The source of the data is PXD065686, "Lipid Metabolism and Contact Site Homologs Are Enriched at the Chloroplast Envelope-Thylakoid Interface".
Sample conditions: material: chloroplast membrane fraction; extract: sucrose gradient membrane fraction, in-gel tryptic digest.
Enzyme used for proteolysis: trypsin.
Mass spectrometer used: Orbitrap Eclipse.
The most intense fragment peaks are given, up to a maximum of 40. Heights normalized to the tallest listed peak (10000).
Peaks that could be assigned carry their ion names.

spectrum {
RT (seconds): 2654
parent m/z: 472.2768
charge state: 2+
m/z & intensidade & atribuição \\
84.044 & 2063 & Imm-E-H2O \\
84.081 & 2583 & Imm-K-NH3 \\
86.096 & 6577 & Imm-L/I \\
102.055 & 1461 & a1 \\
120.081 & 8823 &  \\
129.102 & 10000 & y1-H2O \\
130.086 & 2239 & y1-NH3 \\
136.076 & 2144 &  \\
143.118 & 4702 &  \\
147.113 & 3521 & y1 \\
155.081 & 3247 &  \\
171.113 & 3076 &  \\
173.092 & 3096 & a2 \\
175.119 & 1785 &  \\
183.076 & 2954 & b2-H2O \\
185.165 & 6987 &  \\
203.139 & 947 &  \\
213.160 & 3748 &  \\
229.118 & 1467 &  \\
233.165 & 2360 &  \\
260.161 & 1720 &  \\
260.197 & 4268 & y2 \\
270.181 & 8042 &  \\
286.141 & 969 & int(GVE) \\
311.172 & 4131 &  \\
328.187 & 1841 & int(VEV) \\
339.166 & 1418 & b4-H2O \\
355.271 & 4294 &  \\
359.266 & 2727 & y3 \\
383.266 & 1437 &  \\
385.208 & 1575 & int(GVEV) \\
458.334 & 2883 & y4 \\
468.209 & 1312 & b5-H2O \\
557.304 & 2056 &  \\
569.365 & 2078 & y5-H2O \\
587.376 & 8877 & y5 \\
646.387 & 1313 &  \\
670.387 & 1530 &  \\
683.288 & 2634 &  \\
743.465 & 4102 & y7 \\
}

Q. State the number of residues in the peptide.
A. 9 amino acid residues.

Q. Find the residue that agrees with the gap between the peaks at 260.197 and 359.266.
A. Gap: 99.069 | Match: valine (V) | Residue mass: 99.068

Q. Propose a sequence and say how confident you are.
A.
1. EAGVEVVLK	very strong, 98%

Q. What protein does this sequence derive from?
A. Protein ACTIVITY OF BC1 COMPLEX KINASE 8 (KIW84_052102, A0A9D4WR81, Pisum sativum), residues 614 to 622.

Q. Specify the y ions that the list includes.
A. y1, y2, y3, y4, y5 and y7.

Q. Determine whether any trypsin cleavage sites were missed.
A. No, none.